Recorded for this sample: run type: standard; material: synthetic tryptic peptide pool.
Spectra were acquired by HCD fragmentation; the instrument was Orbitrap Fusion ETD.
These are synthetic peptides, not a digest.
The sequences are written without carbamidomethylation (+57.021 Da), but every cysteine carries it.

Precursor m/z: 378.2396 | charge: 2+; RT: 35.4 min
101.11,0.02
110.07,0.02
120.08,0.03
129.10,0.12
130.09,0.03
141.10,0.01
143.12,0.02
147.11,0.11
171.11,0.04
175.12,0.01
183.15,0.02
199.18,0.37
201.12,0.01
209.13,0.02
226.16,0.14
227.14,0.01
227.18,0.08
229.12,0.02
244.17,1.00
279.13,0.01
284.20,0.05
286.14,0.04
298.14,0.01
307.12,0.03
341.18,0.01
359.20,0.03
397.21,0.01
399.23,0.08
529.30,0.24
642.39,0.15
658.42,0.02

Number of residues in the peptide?
The peptide is 7 residues long.

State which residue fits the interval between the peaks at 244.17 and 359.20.
Gap: 115.03 | Match: aspartate (D) | Residue mass: 115.03

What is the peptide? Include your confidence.
ILGLDPK
Est. probability: 0.99

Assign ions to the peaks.
101.11 imm K; 129.10 y1-H2O; 130.09 y1-NH3; 143.12 internal LG-CO; 147.11 y1; 171.11 internal LG; 199.18 a2; 201.12 internal LD-CO; 226.16 y2-H2O; 227.14 y2-NH3; 227.18 b2; 229.12 internal LD; 244.17 y2; 284.20 b3; 286.14 internal GLD; 341.18 y3-H2O; 359.20 y3; 399.23 internal LGLD; 529.30 y5; 642.39 y6